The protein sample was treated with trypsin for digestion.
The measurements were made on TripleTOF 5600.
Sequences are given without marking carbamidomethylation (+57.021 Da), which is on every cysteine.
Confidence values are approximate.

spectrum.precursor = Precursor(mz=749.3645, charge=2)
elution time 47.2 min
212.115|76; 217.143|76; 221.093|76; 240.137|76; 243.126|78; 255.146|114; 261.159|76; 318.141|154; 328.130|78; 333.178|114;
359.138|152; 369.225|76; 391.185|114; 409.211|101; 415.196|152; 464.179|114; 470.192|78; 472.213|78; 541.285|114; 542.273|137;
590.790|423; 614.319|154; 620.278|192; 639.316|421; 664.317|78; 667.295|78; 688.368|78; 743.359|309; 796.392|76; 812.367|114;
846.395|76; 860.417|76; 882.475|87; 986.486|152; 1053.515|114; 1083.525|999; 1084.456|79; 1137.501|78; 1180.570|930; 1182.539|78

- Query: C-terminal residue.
  The residue is arginine (R).

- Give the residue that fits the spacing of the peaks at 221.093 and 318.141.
  With a residue mass of 97.053, proline (P) matches the gap of 97.048.

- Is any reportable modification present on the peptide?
  No reportable modification.

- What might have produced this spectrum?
  * YGPPPGWESASPPR (near certain, 99%)

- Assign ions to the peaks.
  b2 at 221.093, y2-NH3 at 255.146, b3 at 318.141, y3 at 369.225, b4 at 415.196, y10++ at 542.273, y11++ at 590.790, y6 at 614.319, y12++ at 639.316, y7 at 743.359, y9 at 986.486, y10 at 1083.525, y11 at 1180.570

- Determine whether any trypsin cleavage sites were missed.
  Missed cleavages: none.

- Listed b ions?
  b2, b3 and b4.

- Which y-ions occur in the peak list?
  y3, y6, y7, y9, y10, y11 and y12.

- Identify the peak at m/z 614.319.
  What appears at m/z 614.319 is y6, namely the last 6 residues (SASPPR), charge 1+.